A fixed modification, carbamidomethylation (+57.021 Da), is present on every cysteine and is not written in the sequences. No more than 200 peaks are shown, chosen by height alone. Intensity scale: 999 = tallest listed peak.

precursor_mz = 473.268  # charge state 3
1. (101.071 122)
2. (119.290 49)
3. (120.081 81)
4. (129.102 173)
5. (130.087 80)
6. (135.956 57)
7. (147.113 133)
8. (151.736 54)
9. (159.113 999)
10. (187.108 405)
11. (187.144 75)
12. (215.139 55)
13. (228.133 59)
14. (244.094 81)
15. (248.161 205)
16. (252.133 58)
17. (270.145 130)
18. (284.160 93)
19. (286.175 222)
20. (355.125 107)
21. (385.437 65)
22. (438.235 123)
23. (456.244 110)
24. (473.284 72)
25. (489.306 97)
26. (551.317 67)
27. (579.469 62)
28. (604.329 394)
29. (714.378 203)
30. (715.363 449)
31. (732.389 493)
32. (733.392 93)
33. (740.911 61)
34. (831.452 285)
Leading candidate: SVVSTLVQDQLTK [0.99]
PTMs: none
Formula: C61H108N16O22
Calculated mass: 1416.7824 Da
Explained intensity: 81%
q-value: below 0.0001
From protein: Uncharacterized protein YvfG (yvfG, P71066)
Organism: Bacillus subtilis
Measured neutral mass: 1416.782 Da
Residues whose order the peaks leave open: S1-V2, S4-L6, Q10-L11
Matched peaks:
101.07	immonium Q
129.10	y1-H2O
130.09	y1-NH3
147.11	y1
159.11	a2
187.11	b2
187.14	internal TL-CO
215.14	internal TL
228.13	internal VQ
244.09	internal QD
248.16	y2
286.18	b3
456.24	b5-H2O
489.31	y4
604.33	y5
714.38	y6-H2O
715.36	y6-NH3
732.39	y6
733.39	y6 isotope
831.45	y7

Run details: The study covers Escherichia coli and Bacillus subtilis subsp. subtilis 6051-HGW. The sample: strain: ATCC 6051; material: cells; medium: Bacillus minimal medium with glucose; treatment: glucose-2-13C labeling; dose: 0% 13C2 glucose (natural abundance). Cleavage enzyme: trypsin. Fragmentation was carried out by HCD, with Q Exactive Plus as the instrument.